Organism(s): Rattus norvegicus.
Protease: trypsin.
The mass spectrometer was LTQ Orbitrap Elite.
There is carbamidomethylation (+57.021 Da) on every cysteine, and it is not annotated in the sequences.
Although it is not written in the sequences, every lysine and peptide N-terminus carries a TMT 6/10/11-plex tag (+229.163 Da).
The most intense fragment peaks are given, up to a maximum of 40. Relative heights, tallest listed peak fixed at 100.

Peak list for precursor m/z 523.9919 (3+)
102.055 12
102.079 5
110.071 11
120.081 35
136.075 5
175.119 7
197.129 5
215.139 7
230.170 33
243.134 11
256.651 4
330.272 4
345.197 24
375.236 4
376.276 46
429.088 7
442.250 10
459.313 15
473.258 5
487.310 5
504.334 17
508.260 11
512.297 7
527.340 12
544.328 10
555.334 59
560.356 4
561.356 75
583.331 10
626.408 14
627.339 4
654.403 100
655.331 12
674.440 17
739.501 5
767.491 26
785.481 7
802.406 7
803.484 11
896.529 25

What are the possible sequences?
DPLVIELGQK, 99%

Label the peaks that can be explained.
{"376.28": "y1", "504.33": "y2", "561.36": "y3", "674.44": "y4", "803.48": "y5", "345.20": "b1", "442.25": "b2", "555.33": "b3", "654.40": "b4", "767.49": "b5", "896.53": "b6", "487.31": "y2-NH3", "544.33": "y3-NH3", "527.34": "a3", "626.41": "a4", "785.48": "p²⁺", "215.14": "IE-CO internal", "243.13": "IE internal", "102.06": "imm(E)", "230.17": "cleaved tag"}

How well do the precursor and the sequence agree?
theoretical_mz=523.9921; error=-0.3 ppm.

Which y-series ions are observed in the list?
y1, y2, y3, y4 and y5.

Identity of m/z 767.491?
Identity of m/z 767.491: b5 - the first 5 residues (DPLVI), charge 1+.

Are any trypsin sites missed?
Missed sites: 0.